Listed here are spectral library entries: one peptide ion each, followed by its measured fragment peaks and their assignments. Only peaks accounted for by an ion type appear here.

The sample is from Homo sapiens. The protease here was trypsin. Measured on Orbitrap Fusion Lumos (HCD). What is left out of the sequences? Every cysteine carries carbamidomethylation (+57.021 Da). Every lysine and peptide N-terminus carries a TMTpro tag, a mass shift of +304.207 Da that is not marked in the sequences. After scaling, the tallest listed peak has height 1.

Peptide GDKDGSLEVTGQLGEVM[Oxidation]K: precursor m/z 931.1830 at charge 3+
MZ 305.2138 | i 0.120 | assignment intact tag / MZ 451.3194 | i 0.403 | assignment y1+
MZ 477.2620 | i 0.164 | assignment b2+ / MZ 512.7988 | i 0.417 | assignment b4++
MZ 534.3564 | i 0.350 | assignment y2-CH4SO+ / MZ 584.8257 | i 0.119 | assignment b6++
MZ 598.3543 | i 0.274 | assignment y2+ / MZ 633.4245 | i 0.219 | assignment y3-CH4SO+
MZ 641.3674 | i 0.155 | assignment b7++ / MZ 697.4224 | i 0.173 | assignment y3+
MZ 705.8887 | i 1.000 | assignment b8++ / MZ 755.4227 | i 0.669 | assignment b9++
MZ 762.4662 | i 0.078 | assignment y4-CH4SO+ / MZ 796.9412 | i 0.073 | assignment b10-H2O++
MZ 805.9465 | i 0.328 | assignment b10++ / MZ 819.4883 | i 0.476 | assignment y5-CH4SO+
MZ 825.4521 | i 0.077 | assignment b11-H2O++ / MZ 834.4578 | i 0.224 | assignment b11++
MZ 883.4861 | i 0.438 | assignment y5+ / MZ 889.4828 | i 0.046 | assignment b12-H2O++
MZ 898.4860 | i 0.770 | assignment b12++ / MZ 909.8451 | i 0.561 | assignment parent-CH4SO+++
MZ 925.1752 | i 0.082 | assignment parent-H2O+++ / MZ 955.0285 | i 0.333 | assignment b13++
MZ 983.5381 | i 0.152 | assignment b14++ / MZ 996.5698 | i 0.169 | assignment y6+
MZ 1024.5898 | i 0.166 | assignment b4+ / MZ 1048.0597 | i 0.322 | assignment b15++
MZ 1060.6290 | i 0.051 | assignment y7-CH4SO+ / MZ 1097.5950 | i 0.098 | assignment b16++
MZ 1117.6512 | i 0.151 | assignment y8-CH4SO+ / MZ 1181.6490 | i 0.107 | assignment y8+
MZ 1218.6984 | i 0.158 | assignment y9-CH4SO+ / MZ 1281.7198 | i 0.050 | assignment b7+
MZ 1282.6974 | i 0.150 | assignment y9+ / MZ 1381.7609 | i 0.055 | assignment y10+
MZ 1410.7694 | i 0.137 | assignment b8+ / MZ 1509.8367 | i 0.115 | assignment b9+
MZ 1703.9375 | i 0.060 | assignment y14-CH4SO+
ID confidence: confident, 99%

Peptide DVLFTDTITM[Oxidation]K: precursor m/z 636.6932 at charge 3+
MZ 120.0805 | i 0.283 | assignment imm F / MZ 187.1437 | i 0.054 | assignment internal TI-CO
MZ 215.1386 | i 0.049 | assignment internal TI / MZ 217.0814 | i 0.086 | assignment internal TD
MZ 267.6816 | i 0.052 | assignment y2-CH4SO++ / MZ 299.6808 | i 0.059 | assignment y2++
MZ 300.1184 | i 0.207 | assignment internal TDT-H2O / MZ 305.2139 | i 0.126 | assignment intact tag
MZ 318.1289 | i 0.055 | assignment internal TDT / MZ 318.2054 | i 0.097 | assignment y3-CH4SO++
MZ 350.2046 | i 0.245 | assignment y3++ / MZ 420.2407 | i 0.134 | assignment b1+
MZ 451.3193 | i 0.968 | assignment y1+ / MZ 519.3090 | i 0.289 | assignment b2+
MZ 534.3563 | i 0.254 | assignment y2-CH4SO+ / MZ 598.3544 | i 0.409 | assignment y2+
MZ 632.3930 | i 1.000 | assignment b3+ / MZ 699.4019 | i 0.841 | assignment y3+
MZ 748.4872 | i 0.047 | assignment y4-CH4SO+ / MZ 751.4662 | i 0.066 | assignment a4+
MZ 779.4609 | i 0.757 | assignment b4+ / MZ 812.4857 | i 0.088 | assignment y4+
MZ 880.5079 | i 0.149 | assignment b5+ / MZ 995.5347 | i 0.348 | assignment b6+
MZ 1078.5714 | i 0.386 | assignment b7-H2O+ / MZ 1096.5822 | i 0.332 | assignment b7+
ID confidence: confident, 99%

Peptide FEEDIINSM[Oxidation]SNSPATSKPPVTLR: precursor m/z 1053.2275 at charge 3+
MZ 175.1185 | i 0.248 | assignment y1+ / MZ 305.2140 | i 0.271 | assignment intact tag
MZ 424.2868 | i 0.111 | assignment a1+ / MZ 452.2820 | i 0.192 | assignment b1+
MZ 581.3245 | i 0.111 | assignment b2+ / MZ 585.3731 | i 0.120 | assignment y5+
MZ 665.3972 | i 0.098 | assignment y6-NH3+ / MZ 682.4235 | i 1.000 | assignment y6+
MZ 735.9504 | i 0.336 | assignment y11++ / MZ 779.4655 | i 0.136 | assignment y12++
MZ 779.9681 | i 0.167 | assignment y12++ 13C / MZ 825.3936 | i 0.696 | assignment b4+
MZ 938.4775 | i 0.625 | assignment b5+ / MZ 1051.5615 | i 0.464 | assignment b6+
MZ 1165.5997 | i 0.193 | assignment b7+ / MZ 1201.7543 | i 0.151 | assignment y8+
MZ 1470.8939 | i 0.338 | assignment y11+ / MZ 1471.8951 | i 0.353 | assignment y11+ 13C
ID confidence: confident, 99%

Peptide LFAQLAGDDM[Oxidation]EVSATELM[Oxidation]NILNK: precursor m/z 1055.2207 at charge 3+
MZ 120.0806 | i 0.115 | assignment imm F / MZ 305.2139 | i 0.266 | assignment intact tag
MZ 390.3031 | i 0.130 | assignment a1+ / MZ 418.2979 | i 1.000 | assignment b1+
MZ 451.3193 | i 0.979 | assignment y1+ / MZ 565.3627 | i 0.513 | assignment b2+
MZ 636.4028 | i 0.150 | assignment b3+ / MZ 678.4457 | i 0.522 | assignment y3+
MZ 764.4622 | i 0.341 | assignment b4+ / MZ 877.5444 | i 0.425 | assignment b5+
MZ 905.5731 | i 0.155 | assignment y5+ / MZ 948.5817 | i 0.479 | assignment b6+
MZ 1005.6032 | i 0.104 | assignment b7+ / MZ 1120.6318 | i 0.162 | assignment b8+
MZ 1235.6550 | i 0.092 | assignment b9+
ID confidence: confident, 99%

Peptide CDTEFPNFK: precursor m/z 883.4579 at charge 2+
MZ 212.1024 | i 0.029 | assignment internal PN / MZ 305.2137 | i 0.162 | assignment intact tag
MZ 437.2494 | i 0.041 | assignment a1+ / MZ 451.3191 | i 0.374 | assignment y1+
MZ 465.2441 | i 0.124 | assignment b1+ / MZ 580.2708 | i 0.364 | assignment b2+
MZ 598.3871 | i 0.179 | assignment y2+ / MZ 681.3183 | i 0.119 | assignment b3+
MZ 712.4298 | i 0.074 | assignment y3+ / MZ 782.3655 | i 0.118 | assignment a4+
MZ 792.3503 | i 0.042 | assignment b4-H2O+ / MZ 792.4558 | i 0.032 | assignment y4-NH3+
MZ 809.4819 | i 1.000 | assignment y4+ / MZ 810.3601 | i 0.621 | assignment b4+
MZ 874.4512 | i 0.071 | assignment parent-H2O++ / MZ 874.9419 | i 0.092 | assignment parent-NH3++
MZ 929.4331 | i 0.221 | assignment a5+ / MZ 939.4184 | i 0.027 | assignment b5-H2O+
MZ 956.5496 | i 0.266 | assignment y5+ / MZ 957.4276 | i 0.712 | assignment b5+
MZ 1054.4806 | i 0.026 | assignment b6+ / MZ 1067.5790 | i 0.024 | assignment y6-H2O+
MZ 1085.5909 | i 0.060 | assignment y6+ / MZ 1140.5266 | i 0.027 | assignment a7+
MZ 1168.5220 | i 0.127 | assignment b7+ / MZ 1186.6385 | i 0.166 | assignment y7+
MZ 1287.5950 | i 0.052 | assignment a8+ / MZ 1301.6639 | i 0.062 | assignment y8+
MZ 1315.5894 | i 0.093 | assignment b8+
ID confidence: confident, 99%

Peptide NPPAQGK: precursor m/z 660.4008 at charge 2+
MZ 305.2136 | i 0.076 | assignment intact tag / MZ 391.2611 | i 0.063 | assignment a1+
MZ 402.7477 | i 0.050 | assignment y5++ / MZ 419.2566 | i 0.628 | assignment b1+
MZ 451.2744 | i 0.498 | assignment y6++ / MZ 451.3189 | i 0.044 | assignment y1+
MZ 508.3408 | i 0.157 | assignment y2+ / MZ 516.3097 | i 0.070 | assignment b2+
MZ 636.3984 | i 0.062 | assignment y3+ / MZ 651.8862 | i 0.177 | assignment parent-NH3++
MZ 684.3992 | i 0.035 | assignment b4+ / MZ 707.4365 | i 0.093 | assignment y4+
MZ 804.4888 | i 0.111 | assignment y5+ / MZ 812.4530 | i 0.039 | assignment b5+
MZ 901.5411 | i 1.000 | assignment y6+
ID confidence: confident, 99%